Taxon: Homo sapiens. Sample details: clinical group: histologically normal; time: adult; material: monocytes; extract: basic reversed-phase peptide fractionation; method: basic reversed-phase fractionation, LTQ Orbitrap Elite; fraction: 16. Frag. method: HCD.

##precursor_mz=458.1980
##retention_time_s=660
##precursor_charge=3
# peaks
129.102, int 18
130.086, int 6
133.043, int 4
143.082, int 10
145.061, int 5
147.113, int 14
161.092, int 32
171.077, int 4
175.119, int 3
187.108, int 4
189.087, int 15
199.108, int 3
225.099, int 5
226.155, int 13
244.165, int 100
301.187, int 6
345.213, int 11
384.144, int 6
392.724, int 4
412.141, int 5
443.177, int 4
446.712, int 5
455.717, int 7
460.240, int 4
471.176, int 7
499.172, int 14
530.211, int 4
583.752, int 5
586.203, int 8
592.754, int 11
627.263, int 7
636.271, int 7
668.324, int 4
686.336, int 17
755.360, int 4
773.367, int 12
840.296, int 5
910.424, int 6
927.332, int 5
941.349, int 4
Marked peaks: y1-H2O = 129.102 | y1-NH3 = 130.086 | immonium C(cam) = 133.043 | internal SG = 145.061 | y1 = 147.113 | a2 = 161.092 | b2-H2O = 171.077 | b2 = 189.087 | internal TP = 199.108 | internal HS = 225.099 | y2-H2O = 226.155 | y2 = 244.165 | y3 = 345.213 | internal GGC(+57.02)H = 412.141 | internal PEDT = 443.177 | y8-H2O++ = 446.712 | y8++ = 455.717 | y4 = 460.240 | y11-H2O++ = 583.752 | y11++ = 592.754 | y12-H2O++ = 627.263 | y12++ = 636.271 | y6-H2O = 668.324 | y6 = 686.336 | y7-H2O = 755.360 | y7 = 773.367 | y8 = 910.424
Possible peptides:
1) TSGGC(+57.02)HSPEDTPK | 99%
Elemental formula: C54H85N17O23S
Theoretical neutral mass: 1371.5725 Da
Share of listed intensity explained: 80%
Protein match: Golgin subfamily A member 2 (GOLGA2, Q08379)
Location: 60-72
Order not fixed by the main ion series: G3-C5, P8-E9